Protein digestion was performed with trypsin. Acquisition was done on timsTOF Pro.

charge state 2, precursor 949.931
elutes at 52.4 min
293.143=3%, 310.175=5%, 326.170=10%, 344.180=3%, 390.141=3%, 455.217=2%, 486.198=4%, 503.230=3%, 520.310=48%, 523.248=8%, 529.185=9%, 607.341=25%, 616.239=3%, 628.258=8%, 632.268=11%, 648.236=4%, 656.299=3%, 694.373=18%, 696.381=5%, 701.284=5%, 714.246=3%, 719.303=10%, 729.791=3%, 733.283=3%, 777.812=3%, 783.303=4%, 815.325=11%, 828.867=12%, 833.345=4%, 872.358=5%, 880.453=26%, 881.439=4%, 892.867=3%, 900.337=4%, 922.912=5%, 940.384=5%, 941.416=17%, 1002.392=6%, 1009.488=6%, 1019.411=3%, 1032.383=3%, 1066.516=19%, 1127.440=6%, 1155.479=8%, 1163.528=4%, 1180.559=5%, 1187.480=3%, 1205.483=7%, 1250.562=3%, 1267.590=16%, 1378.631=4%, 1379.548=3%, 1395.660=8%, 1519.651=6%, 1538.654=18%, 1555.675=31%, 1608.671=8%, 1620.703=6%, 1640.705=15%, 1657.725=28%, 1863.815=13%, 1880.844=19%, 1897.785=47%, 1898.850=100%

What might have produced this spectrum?
EITC[Carbamidomethyl]QSNGEWSSPLYK [0.99]

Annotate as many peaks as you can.
310.175 -> y2; 520.310 -> y4; 607.341 -> y5; 694.373 -> y6; 880.453 -> y7; 1009.488 -> y8; 1066.516 -> y9; 1180.559 -> y10; 1267.590 -> y11; 1395.660 -> y12; 1555.675 -> y13; 828.867 -> y14²⁺; 344.180 -> b3; 632.268 -> b5; 719.303 -> b6; 833.345 -> b7; 1019.411 -> b9; 1205.483 -> b10; 1379.548 -> b12; 1163.528 -> y10-NH3; 1250.562 -> y11-NH3; 1378.631 -> y12-NH3; 1538.654 -> y13-NH3; 326.170 -> b3-H2O; 486.198 -> b4-H2O; 701.284 -> b6-H2O; 815.325 -> b7-H2O; 872.358 -> b8-H2O; 1187.480 -> b10-H2O; 941.416 -> prec-NH3²⁺; 1898.850 -> prec; 390.141 -> internal TC[Carbamidomethyl]Q; 503.230 -> internal ITC[Carbamidomethyl]Q

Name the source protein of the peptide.
Complement factor H-like (LOC113064972, A0A6P6M6D8, Carassius auratus), residues 375 to 390.